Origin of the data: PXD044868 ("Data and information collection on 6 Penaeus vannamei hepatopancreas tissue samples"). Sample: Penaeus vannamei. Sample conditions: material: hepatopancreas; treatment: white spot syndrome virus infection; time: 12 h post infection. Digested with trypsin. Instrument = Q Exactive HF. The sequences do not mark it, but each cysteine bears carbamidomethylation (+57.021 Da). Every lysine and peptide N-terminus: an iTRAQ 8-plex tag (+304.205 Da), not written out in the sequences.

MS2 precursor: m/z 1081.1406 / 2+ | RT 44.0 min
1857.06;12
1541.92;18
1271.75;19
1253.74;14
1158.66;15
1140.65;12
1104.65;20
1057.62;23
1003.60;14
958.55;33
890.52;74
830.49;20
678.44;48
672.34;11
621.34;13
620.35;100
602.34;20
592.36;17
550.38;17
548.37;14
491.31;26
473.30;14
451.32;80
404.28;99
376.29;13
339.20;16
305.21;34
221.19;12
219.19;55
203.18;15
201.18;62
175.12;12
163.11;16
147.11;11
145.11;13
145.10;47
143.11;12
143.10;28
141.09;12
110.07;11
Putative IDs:
1) VSEPIQVTLPDGAVK (confidence 99%)
Elemental formula: C83[13C]14H165N23[15N]2O29
Precursor mass error: +2.4 ppm
From protein: threonine--tRNA ligase (C7M84_018032, A0A3R7QDG2)
Taxon: Penaeus vannamei
Observed mass: 2160.267 Da
Residues whose order the peaks leave open: P4-I5, P10-D11, G12-A13
Assignments: 305.21 -> tag ion | 339.20 -> internal PIQ | 376.29 -> a1 | 404.28 -> b1 | 451.32 -> y1 | 473.30 -> b2-H2O | 491.31 -> b2 | 550.38 -> y2 | 592.36 -> a3 | 602.34 -> b3-H2O | 620.35 -> b3 | 678.44 -> y4 | 830.49 -> b5 | 890.52 -> y6 | 958.55 -> b6 | 1003.60 -> y7 | 1057.62 -> b7 | 1104.65 -> y8 | 1140.65 -> b8-H2O | 1158.66 -> b8 | 1253.74 -> b9-H2O | 1271.75 -> b9 | 1541.92 -> y12